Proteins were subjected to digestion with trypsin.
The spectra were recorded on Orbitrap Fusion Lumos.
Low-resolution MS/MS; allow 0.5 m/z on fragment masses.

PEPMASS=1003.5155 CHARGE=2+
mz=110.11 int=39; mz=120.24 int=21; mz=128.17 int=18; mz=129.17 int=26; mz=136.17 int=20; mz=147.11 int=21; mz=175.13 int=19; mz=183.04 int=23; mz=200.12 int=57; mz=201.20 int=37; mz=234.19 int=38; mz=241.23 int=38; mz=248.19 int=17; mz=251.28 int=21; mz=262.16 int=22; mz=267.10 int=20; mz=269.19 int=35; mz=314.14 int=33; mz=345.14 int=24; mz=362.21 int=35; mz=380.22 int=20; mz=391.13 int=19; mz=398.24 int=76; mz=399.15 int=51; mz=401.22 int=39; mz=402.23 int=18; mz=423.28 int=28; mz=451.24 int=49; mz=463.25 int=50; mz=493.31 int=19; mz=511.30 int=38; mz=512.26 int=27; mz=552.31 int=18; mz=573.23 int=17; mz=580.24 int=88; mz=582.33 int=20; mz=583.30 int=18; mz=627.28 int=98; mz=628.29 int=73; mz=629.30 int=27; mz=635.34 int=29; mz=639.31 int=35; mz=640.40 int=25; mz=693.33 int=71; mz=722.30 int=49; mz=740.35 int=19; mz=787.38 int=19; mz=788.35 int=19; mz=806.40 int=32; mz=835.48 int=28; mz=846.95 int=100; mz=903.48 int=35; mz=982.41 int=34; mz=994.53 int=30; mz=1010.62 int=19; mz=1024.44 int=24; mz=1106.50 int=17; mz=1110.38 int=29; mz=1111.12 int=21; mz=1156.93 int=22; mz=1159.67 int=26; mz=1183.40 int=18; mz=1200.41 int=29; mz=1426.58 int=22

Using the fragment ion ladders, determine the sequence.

Neutral precursor mass: 2005.016 Da, from m/z 1003.5155 at charge 2+.

y ions, from the C-terminus, starting at water plus a proton (19.018):
y1 147.11: +128.09 = K/Q
y2 248.19: +101.08 = T
y3 362.21: +114.02 = N
y4 463.25: +101.04 = T
y6 635.34: +172.09 = a gap that fits A + T, or D + G (order open)
y7 722.30: +86.96 = S
y8 835.48: +113.18 = L/I
y9 982.41: +146.93 = F
y? 1200.41: +218.00 = a gap that fits A + F, or A + M(+15.99), or M + S (order open)
y? 1426.58: +226.17 = a gap that fits E + P, or L/I + L/I (order open)
Last y -> MH+ (whole peptide): 579.44 = an unresolved gap

b ions in order from the N-terminus, measured from a proton (1.007):
b? 314.14: +313.13 = an unresolved gap
b? 451.24: +137.10 = H
b? 580.24: +129.00 = E
b? 693.33: +113.09 = L/I
b? 806.40: +113.07 = L/I
b? 1024.44: +218.04 = a gap that fits A + F, or A + M(+15.99), or M + S (order open)

Combined: <313.13>HELL<218.04>FLS<172.09>TNT(K/Q). These steps give only the mass of each gap. Mass does not tell L from I, so L stands for either.

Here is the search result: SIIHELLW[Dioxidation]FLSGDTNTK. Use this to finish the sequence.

313.13 = SII (calculated 313.200)
218.04 = W[Dioxidation] (calculated 218.069)
172.09 = GD (calculated 172.048)
Its calculated mass is 2005.016 Da, and the precursor gives 2005.016.

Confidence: probable
Peak identities: 110.11 (immonium H); 147.11 (y1); 183.04 (b2-H2O); 248.19 (y2); 314.14 (b3); 345.14 (y3-NH3); 362.21 (y3); 423.28 (a4); 451.24 (b4); 463.25 (y4); 552.31 (a5); 580.24 (b5); 635.34 (y6); 693.33 (b6); 722.30 (y7); 806.40 (b7); 835.48 (y8); 846.95 (y14^2); 903.48 (y15^2); 982.41 (y9); 994.53 (prec-H2O^2); 1024.44 (b8); 1183.40 (y10-NH3); 1200.41 (y10); 1426.58 (y12)